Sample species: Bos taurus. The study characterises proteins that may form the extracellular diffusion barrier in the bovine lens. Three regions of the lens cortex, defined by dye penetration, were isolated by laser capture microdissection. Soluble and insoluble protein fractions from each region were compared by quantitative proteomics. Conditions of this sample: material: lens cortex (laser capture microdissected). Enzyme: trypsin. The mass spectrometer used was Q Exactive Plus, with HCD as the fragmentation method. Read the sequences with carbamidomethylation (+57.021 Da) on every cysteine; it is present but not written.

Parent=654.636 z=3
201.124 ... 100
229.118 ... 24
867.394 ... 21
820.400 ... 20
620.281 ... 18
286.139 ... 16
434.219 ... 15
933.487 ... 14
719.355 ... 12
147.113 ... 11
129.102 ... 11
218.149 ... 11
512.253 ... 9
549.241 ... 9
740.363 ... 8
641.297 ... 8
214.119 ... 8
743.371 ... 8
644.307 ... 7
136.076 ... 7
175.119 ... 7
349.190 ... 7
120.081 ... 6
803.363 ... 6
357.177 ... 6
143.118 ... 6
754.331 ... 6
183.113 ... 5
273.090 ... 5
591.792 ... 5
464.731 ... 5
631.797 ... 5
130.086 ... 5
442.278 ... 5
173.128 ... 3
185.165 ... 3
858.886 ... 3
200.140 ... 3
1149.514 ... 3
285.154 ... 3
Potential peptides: unidentified
Precursor neutral mass: 1960.886 Da